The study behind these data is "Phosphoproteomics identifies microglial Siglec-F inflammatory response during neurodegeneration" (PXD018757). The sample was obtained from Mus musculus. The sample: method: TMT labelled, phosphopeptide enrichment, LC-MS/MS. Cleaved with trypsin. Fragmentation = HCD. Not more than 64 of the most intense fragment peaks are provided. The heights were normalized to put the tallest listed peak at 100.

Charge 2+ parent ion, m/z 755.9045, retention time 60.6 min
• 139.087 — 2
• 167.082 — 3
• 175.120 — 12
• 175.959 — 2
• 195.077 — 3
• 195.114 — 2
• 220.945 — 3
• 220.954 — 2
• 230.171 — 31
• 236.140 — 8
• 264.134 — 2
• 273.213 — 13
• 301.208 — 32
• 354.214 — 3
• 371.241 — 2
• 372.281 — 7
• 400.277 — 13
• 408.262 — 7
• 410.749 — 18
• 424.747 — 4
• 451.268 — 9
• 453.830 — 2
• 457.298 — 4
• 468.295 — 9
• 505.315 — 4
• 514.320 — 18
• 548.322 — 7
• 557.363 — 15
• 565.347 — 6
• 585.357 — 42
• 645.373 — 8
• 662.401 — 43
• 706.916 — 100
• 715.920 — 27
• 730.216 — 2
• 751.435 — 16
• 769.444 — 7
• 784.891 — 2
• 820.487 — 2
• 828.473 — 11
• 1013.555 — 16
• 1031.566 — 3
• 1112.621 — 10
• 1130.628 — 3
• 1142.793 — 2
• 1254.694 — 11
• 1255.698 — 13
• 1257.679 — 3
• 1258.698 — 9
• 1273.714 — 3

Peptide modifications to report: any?
Yep: a TMT 6/10/11-plex tag on the N-terminus and phosphorylation on S7.

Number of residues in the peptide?
Residues: 13.

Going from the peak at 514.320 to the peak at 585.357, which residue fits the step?
It works out to 71.037, which fits alanine (A) (residue mass 71.037).

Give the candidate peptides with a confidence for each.
[TMT6plex]-AVGGAPS[Phospho]PPPPVR [0.99]

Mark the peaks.
- 175.120: y1
- 195.114: internal PP
- 230.171: tag ion
- 273.213: a1
- 301.208: b1
- 354.214: y3-NH3
- 371.241: y3
- 372.281: a2
- 400.277: b2
- 451.268: y4-NH3
- 457.298: b3
- 468.295: y4
- 514.320: b4
- 548.322: y5-NH3
- 557.363: a5
- 565.347: y5
- 585.357: b5
- 645.373: y6-NH3
- 662.401: y6
- 706.916: parent-H3PO4^2
- 751.435: b7-H3PO4
- 828.473: y8-H3PO4
- 1013.555: y11-H3PO4
- 1112.621: y12-H3PO4

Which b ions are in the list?
b1, b2, b3, b4 and b5.

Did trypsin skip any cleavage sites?
No.